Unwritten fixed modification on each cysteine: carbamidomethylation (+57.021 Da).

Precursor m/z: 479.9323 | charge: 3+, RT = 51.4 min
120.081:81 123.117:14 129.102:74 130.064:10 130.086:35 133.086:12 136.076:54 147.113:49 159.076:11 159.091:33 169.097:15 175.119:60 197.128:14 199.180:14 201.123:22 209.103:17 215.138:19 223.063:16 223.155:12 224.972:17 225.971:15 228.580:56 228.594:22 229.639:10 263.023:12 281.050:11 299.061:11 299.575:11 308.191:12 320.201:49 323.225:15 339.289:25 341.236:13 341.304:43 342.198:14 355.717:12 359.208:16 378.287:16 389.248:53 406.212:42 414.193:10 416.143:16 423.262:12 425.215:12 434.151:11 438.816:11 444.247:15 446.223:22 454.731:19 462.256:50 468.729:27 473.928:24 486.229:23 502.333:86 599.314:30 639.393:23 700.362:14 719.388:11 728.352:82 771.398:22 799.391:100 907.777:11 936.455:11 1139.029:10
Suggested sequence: AREEIEAHITLR (99%)
Calculated monoisotopic mass: 1436.7736 Da | Precursor error: +1.0 ppm | Bond coverage: 7 of 11 | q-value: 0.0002 | Protein: RNA-binding protein MEX3D (MEX3D, Q86XN8) | Location: 330-341 | Taxon: Homo sapiens | Measured neutral mass: 1436.775 Da | Order taken from the database: A1-E4, T10-L11
Ions assigned:
799.391	b7
502.333	y4
728.352	b6
175.119	y1
389.248	y3
320.201	y5++
599.314	b5
468.729	b8++
473.928	parent-H2O+++
486.229	b4
639.393	y5
771.398	a7
700.362	a6
355.717	y6++
719.388	parent++
936.455	b8

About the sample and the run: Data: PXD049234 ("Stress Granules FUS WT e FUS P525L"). The specimen is from Homo sapiens. Sample conditions: material: stress granule immunoprecipitate; genotype: FUS wild type; treatment: anti-GFP pull-down (GFP-G3BP1); stress: sodium arsenite 0.5 mM. Proteins were proteolysed with trypsin. How were the spectra acquired? On Orbitrap Exploris 480, using HCD.